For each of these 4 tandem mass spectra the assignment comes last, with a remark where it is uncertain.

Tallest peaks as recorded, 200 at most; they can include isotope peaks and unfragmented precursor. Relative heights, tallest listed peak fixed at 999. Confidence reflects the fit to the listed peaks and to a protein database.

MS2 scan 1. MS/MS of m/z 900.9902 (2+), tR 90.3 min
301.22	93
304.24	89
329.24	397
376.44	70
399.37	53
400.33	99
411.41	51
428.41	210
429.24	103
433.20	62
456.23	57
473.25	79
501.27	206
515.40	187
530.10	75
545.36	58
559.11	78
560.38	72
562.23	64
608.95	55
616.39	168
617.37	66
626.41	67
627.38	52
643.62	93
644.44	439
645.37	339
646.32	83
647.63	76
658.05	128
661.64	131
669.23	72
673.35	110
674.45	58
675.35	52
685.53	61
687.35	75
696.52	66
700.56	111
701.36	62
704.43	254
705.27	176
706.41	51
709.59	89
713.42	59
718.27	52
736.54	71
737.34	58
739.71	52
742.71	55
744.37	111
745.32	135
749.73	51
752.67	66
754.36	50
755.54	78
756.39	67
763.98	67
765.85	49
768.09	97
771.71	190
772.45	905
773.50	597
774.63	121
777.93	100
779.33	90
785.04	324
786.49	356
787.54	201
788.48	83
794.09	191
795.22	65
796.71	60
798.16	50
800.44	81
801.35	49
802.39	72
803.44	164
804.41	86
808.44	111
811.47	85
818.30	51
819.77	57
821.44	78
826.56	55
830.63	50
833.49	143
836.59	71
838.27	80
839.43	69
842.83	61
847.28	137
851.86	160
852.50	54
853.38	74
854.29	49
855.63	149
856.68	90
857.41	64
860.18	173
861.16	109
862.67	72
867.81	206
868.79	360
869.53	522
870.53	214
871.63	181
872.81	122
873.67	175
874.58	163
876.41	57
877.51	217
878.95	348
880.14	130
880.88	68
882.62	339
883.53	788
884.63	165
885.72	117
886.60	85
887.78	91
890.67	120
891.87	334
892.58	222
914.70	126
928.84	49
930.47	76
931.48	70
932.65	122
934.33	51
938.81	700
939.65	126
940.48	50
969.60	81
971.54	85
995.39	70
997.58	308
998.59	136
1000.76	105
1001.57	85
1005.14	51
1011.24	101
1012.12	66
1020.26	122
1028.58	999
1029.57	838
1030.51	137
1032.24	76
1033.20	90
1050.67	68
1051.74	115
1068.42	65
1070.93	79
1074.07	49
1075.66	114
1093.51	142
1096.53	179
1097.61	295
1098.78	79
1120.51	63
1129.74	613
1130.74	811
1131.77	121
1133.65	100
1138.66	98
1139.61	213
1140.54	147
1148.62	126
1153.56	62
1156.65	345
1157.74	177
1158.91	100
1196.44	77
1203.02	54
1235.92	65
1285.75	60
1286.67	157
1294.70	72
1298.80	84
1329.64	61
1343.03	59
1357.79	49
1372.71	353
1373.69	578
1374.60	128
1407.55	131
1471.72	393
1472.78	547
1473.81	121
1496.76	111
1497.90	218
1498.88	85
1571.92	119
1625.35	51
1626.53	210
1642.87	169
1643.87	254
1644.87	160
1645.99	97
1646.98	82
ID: [TMT6plex]-VVSEQPQVGTLEER as its M+1 isotope [confident, 99%]
Mods: a TMT 6/10/11-plex tag on the N-terminus
Organism: Homo sapiens
Annotated peaks: 304.24 -> y(2), 433.20 -> y(3), 704.43 -> y(6), 803.44 -> y(7), 1028.58 -> y(9), 1156.65 -> y(10), 1285.75 -> y(11), 1372.71 -> y(12), 1471.72 -> y(13), 329.24 -> b(1), 428.41 -> b(2), 515.40 -> b(3), 644.44 -> b(4), 772.45 -> b(5), 869.53 -> b(6), 997.58 -> b(7), 1496.76 -> b(12), 1138.66 -> y(10)-H2O, 1139.61 -> y(10)-NH3, 626.41 -> b(4)-H2O, 755.54 -> b(5)-NH3, 852.50 -> b(6)-NH3, 301.22 -> a(1), 400.33 -> a(2), 616.39 -> a(4), 891.87 -> precursor-H2O²⁺, 804.41 -> y(7) M+1, 870.53 -> b(6) M+1, 998.59 -> b(7) M+1, 1140.54 -> y(10)-NH3 M+1, 1157.74 -> y(10) M+1

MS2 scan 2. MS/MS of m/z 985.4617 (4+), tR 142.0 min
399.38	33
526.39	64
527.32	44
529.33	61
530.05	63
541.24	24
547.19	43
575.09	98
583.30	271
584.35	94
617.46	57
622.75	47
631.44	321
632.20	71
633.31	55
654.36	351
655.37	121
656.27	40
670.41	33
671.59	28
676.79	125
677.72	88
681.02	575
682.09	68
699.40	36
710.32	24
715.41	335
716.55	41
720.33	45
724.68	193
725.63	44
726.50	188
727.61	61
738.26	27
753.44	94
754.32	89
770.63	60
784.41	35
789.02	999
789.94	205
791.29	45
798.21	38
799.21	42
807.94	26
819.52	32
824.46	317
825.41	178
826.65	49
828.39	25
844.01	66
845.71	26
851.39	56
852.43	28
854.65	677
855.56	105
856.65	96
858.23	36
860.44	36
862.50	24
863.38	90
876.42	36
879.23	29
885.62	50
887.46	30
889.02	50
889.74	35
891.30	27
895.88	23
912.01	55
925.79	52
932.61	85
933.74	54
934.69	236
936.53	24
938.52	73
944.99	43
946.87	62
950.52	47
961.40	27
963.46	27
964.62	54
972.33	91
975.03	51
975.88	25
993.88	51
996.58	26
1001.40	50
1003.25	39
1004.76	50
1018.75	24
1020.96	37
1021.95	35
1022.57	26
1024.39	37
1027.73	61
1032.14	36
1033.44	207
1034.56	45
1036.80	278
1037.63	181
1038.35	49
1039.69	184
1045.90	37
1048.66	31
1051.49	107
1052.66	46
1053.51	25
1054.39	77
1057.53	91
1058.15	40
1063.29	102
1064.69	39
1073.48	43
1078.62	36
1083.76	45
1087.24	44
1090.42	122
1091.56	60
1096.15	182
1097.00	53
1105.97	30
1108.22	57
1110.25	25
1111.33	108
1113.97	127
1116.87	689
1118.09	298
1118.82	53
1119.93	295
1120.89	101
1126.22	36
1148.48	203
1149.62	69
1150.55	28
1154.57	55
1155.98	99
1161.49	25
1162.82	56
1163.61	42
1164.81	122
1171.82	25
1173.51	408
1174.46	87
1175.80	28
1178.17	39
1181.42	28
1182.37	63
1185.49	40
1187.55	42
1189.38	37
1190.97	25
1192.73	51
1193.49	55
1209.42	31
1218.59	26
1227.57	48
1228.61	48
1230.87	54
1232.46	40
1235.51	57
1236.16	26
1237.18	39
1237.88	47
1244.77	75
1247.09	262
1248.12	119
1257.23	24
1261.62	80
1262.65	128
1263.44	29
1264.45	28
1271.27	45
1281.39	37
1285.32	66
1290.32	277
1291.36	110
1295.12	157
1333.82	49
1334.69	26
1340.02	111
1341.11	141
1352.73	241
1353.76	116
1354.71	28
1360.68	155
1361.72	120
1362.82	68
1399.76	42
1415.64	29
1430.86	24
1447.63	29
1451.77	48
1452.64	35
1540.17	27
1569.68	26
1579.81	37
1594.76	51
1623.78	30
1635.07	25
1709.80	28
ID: [TMT6plex]-IGESEDC[Carbamidomethyl]AGIVSFLC[Carbamidomethyl]SPDASYVN[Deamidated]GENIAVAGYSTR [fairly confident, 85%]
Mods: a TMT 6/10/11-plex tag on the N-terminus, carbamidomethylation on C7, carbamidomethylation on C15 and deamidation on N23
Organism: Homo sapiens
Annotated peaks: 583.30 -> y(5), 654.36 -> y(6), 753.44 -> y(7), 824.46 -> y(8), 1051.49 -> y(10), 1352.73 -> y(13), 1451.77 -> y(14), 726.50 -> y(14)²⁺, 1036.80 -> y(20)²⁺, 1116.87 -> y(21)²⁺, 1173.51 -> y(22)²⁺, 1290.32 -> y(24)²⁺, 1340.02 -> y(25)²⁺, 529.33 -> b(3), 860.44 -> b(6), 1148.48 -> b(9), 1261.62 -> b(10), 631.44 -> b(10)²⁺, 1360.68 -> b(11), 681.02 -> b(11)²⁺, 1447.63 -> b(12), 1594.76 -> b(13), 854.65 -> b(14)²⁺, 584.35 -> y(5) M+1, 655.37 -> y(6) M+1, 825.41 -> y(8) M+1, 1052.66 -> y(10) M+1, 1149.62 -> b(9) M+1, 1353.76 -> y(13) M+1, 1361.72 -> b(11) M+1, 1452.64 -> y(14) M+1

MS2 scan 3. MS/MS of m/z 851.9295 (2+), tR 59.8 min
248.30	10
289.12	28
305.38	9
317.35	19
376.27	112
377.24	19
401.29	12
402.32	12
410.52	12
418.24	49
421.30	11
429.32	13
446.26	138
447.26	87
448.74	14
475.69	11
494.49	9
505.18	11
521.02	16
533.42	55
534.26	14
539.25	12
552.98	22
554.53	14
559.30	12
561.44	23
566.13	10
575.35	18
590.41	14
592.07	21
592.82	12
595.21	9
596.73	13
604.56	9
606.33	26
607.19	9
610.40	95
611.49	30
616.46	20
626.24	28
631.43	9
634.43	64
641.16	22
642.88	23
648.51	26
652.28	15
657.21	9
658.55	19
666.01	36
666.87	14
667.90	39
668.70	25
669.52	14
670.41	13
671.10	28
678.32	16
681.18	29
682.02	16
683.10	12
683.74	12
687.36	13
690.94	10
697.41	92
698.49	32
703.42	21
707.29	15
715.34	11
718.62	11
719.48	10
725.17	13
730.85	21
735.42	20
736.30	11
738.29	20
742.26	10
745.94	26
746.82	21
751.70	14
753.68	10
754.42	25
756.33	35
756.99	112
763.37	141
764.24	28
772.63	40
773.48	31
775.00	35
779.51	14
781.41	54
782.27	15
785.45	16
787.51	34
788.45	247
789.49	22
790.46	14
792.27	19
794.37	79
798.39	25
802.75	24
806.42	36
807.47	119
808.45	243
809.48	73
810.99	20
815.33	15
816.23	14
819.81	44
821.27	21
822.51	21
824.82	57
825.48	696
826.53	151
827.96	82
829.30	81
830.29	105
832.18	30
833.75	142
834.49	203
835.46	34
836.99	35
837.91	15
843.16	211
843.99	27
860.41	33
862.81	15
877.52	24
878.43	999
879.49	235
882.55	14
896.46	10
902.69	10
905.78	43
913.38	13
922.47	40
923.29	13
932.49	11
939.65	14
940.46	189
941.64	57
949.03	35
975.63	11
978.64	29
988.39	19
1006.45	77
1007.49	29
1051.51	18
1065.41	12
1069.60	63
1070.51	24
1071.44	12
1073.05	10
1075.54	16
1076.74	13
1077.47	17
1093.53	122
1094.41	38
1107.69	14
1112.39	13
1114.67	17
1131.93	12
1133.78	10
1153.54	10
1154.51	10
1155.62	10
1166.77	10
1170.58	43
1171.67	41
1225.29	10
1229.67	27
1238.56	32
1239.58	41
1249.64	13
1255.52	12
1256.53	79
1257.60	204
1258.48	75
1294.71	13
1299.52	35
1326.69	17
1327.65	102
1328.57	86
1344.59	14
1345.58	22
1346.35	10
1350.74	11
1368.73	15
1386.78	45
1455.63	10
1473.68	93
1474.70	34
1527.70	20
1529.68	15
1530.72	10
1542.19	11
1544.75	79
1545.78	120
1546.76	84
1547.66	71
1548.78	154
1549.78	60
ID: [TMT6plex]-SESTEN[Deamidated]QSYAK[TMT6plex] [confident, 98%]
Mods: a TMT 6/10/11-plex tag on the N-terminus, deamidation on N6 and a TMT 6/10/11-plex tag on K11
Organism: Homo sapiens
Annotated peaks: 376.27 -> y(1), 610.40 -> y(3), 697.41 -> y(4), 825.48 -> y(5), 940.46 -> y(6), 1069.60 -> y(7), 1170.58 -> y(8), 1257.60 -> y(9), 446.26 -> b(2), 533.42 -> b(3), 634.43 -> b(4), 763.37 -> b(5), 878.43 -> b(6), 1006.45 -> b(7), 1093.53 -> b(8), 1256.53 -> b(9), 1327.65 -> b(10), 807.47 -> y(5)-H2O, 808.45 -> y(5)-NH3, 922.47 -> y(6)-H2O, 860.41 -> b(6)-H2O, 1238.56 -> b(9)-H2O, 289.12 -> a(1), 418.24 -> a(2), 606.33 -> a(4), 735.42 -> a(5), 843.16 -> precursor-H2O²⁺, 377.24 -> y(1) M+1, 534.26 -> b(3) M+1, 611.49 -> y(3) M+1, 698.49 -> y(4) M+1, 764.24 -> b(5) M+1, 809.48 -> y(5)-NH3 M+1, 826.53 -> y(5) M+1, 879.49 -> b(6) M+1, 923.29 -> y(6)-H2O M+1, 941.64 -> y(6) M+1, 1007.49 -> b(7) M+1, 1070.51 -> y(7) M+1, 1094.41 -> b(8) M+1, 1258.48 -> y(9) M+1, 1328.57 -> b(10) M+1

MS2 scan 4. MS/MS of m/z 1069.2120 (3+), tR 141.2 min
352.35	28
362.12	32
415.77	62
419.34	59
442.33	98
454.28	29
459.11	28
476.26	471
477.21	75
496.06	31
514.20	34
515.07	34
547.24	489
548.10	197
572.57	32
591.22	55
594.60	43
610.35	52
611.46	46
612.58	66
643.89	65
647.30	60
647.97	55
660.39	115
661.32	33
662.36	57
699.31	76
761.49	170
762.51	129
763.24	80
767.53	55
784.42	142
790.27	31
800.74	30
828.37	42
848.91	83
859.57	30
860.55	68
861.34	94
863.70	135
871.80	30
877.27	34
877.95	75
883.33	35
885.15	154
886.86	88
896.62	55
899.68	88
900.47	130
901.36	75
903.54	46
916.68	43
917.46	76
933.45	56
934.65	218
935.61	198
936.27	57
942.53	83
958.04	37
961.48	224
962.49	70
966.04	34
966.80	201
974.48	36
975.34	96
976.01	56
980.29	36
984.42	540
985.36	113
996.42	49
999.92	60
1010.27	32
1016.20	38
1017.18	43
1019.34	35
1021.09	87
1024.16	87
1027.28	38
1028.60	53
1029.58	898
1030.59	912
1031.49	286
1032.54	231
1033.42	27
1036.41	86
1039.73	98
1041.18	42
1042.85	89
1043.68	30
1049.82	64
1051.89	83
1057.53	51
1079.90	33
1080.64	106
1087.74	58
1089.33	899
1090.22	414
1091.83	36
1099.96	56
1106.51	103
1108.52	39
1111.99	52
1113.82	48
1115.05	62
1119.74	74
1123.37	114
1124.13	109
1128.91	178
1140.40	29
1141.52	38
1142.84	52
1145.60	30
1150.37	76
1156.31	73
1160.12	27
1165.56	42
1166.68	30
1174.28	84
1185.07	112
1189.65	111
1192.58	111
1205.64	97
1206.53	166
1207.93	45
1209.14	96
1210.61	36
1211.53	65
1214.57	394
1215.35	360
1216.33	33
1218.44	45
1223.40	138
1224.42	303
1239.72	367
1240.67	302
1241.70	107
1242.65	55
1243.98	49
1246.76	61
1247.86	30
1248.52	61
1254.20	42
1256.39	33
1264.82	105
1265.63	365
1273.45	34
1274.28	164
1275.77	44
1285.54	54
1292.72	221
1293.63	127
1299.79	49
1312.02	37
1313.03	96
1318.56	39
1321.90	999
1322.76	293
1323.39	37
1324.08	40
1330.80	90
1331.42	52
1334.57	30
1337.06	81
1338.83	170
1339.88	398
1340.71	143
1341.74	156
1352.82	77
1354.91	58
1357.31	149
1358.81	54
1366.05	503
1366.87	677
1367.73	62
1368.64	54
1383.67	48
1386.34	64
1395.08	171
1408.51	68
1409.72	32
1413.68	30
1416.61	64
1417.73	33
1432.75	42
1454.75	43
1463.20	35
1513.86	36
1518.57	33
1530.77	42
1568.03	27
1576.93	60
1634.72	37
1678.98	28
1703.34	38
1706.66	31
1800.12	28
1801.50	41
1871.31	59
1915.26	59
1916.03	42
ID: [TMT6plex]-IVEC[Carbamidomethyl]QGLPIVN[Deamidated]GQC[Carbamidomethyl]DPYATVTLAGPFR [leaning, 80%]; [TMT6plex]-IVEC[Carbamidomethyl]QGLPIVNGQ[Deamidated]C[Carbamidomethyl]DPYATVTLAGPFR [doubtful, 10%]
The site of the modification is ambiguous.
Organism: Homo sapiens
Annotated peaks (top candidate): 476.26 -> y(4), 547.24 -> y(5), 660.39 -> y(6), 761.49 -> y(7), 860.55 -> y(8), 961.48 -> y(9), 1032.54 -> y(10), 1292.72 -> y(12), 784.42 -> y(14)²⁺, 934.65 -> y(17)²⁺, 984.42 -> y(18)²⁺, 1089.33 -> y(20)²⁺, 1145.60 -> y(21)²⁺, 1174.28 -> y(22)²⁺, 442.33 -> b(2), 1029.58 -> b(7), 1239.72 -> b(9), 1338.83 -> b(10), 1123.37 -> b(18)²⁺, 1223.40 -> b(20)²⁺, 1366.05 -> b(23)²⁺, 1264.82 -> b(21)-H2O²⁺, 477.21 -> y(4) M+1, 548.10 -> y(5) M+1, 661.32 -> y(6) M+1, 962.49 -> y(9) M+1, 1033.42 -> y(10) M+1, 1240.67 -> b(9) M+1, 1293.63 -> y(12) M+1

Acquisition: Sample origin: Homo sapiens. Digested with trypsin. Fragment spectra were generated by CID and measured on Orbitrap Fusion. Fragment m/z values are accurate only to about 0.5.